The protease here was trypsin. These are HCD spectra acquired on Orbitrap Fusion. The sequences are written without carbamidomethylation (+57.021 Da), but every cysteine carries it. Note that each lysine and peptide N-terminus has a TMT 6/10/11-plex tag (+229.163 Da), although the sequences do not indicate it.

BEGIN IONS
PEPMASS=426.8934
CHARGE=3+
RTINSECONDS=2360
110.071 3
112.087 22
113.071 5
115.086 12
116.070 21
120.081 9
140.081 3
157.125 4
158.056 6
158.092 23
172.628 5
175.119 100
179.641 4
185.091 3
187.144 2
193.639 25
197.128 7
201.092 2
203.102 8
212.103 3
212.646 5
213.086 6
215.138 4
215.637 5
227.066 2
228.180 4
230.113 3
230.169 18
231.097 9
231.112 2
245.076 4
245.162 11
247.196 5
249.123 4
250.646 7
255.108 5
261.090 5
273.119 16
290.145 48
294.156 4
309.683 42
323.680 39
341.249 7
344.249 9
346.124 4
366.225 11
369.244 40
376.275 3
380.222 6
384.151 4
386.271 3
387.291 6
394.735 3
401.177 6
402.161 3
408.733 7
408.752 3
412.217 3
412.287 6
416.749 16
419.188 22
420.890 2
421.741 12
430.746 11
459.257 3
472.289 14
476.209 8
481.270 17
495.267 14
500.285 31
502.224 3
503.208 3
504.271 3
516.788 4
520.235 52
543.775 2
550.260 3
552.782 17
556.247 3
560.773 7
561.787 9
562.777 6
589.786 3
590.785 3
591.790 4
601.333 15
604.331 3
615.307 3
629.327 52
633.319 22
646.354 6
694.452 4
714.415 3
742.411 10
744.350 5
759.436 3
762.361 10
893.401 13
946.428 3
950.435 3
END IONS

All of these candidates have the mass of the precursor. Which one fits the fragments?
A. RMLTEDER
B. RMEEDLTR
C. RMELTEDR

C, sequence RMELTEDR.

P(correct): 99%
Fragment ions:
112.087,immonium R-NH3
158.092,y1-NH3
175.119,y1
187.144,internal-LT-CO
193.639,b1++
197.128,internal-LT-H2O
201.092,y3-H2O++
203.102,internal-TE-CO
213.086,internal-TE-H2O
215.138,internal-LT
227.066,internal-ED-H2O
230.169,whole tag
231.097,internal-TE
245.076,internal-ED
250.646,b2-NH3++
261.090,internal-ME
273.119,y2-NH3
290.145,y2
323.680,b3++
346.124,internal-TED
380.222,b4++
386.271,b1
401.177,y3-H2O
402.161,y3-NH3
419.188,y3
420.890,parent-H2O+++
421.741,b5-H2O++
430.746,b5++
495.267,b6++
500.285,b2-NH3
502.224,y4-H2O
503.208,y4-NH3
520.235,y4
543.775,b7-H2O++
552.782,b7++
615.307,y5-H2O
629.327,b3-NH3
633.319,y5
646.354,b3
742.411,b4-NH3
744.350,y6-H2O
759.436,b4
762.361,y6
893.401,y7